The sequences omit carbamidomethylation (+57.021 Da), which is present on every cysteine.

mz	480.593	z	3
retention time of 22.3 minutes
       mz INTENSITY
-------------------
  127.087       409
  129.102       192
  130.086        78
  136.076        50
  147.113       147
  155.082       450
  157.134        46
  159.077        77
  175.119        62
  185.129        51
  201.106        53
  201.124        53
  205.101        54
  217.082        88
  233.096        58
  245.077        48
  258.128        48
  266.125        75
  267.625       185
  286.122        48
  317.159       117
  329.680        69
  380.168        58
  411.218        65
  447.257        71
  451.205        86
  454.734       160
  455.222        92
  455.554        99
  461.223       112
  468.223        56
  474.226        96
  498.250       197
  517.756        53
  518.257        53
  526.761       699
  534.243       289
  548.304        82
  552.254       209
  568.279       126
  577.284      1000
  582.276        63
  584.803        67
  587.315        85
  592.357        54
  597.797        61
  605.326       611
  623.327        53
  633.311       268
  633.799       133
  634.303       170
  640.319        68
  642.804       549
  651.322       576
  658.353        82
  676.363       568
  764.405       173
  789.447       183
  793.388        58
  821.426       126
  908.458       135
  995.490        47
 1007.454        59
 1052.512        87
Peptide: HQNATVLAGTSNVK - 0.99
Modifications: none
Formula: C60H102N20O21
Cleavages seen: 11 of 13
Protein: Golgin subfamily A member 5 (Golga5, G3I1H4)
Position in protein: 72-85
Explained peaks: y6+ = 605.326, b6+ = 651.322, y7+ = 676.363, b5-H2O+ = 534.243, b6-H2O+ = 633.311, b5+ = 552.254, y1-H2O+ = 129.102, b5-H2O++ = 267.625, y8+ = 789.447, b7+ = 764.405, y1+ = 147.113, b6-H2O++ = 317.159, b4+ = 451.205, y6-H2O+ = 587.315, y7-H2O+ = 658.353, y5+ = 548.304, y1-NH3+ = 130.086, int. GT = 159.077, b2+ = 266.125, y4+ = 447.257, y7-H2O++ = 329.680, b12++ = 597.797, b3+ = 380.168, int. TV = 201.124, a6+ = 623.327, int. LA = 185.129, int. LA-CO = 157.134

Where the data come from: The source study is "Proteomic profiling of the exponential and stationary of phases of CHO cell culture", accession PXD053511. The sample is from Cricetulus griseus. Sample conditions: strain: CHO-K1GS (non-antibody producing); material: cell pellet; medium: CD FortiCHO with 4 mM L-glutamine; treatment: cycloheximide before harvest; dose: 100 µg/ml for 5 min; time: 96 h (exponential phase). Protein cleavage by trypsin. Mass spectrometer: Orbitrap Eclipse. Fragmentation method: HCD.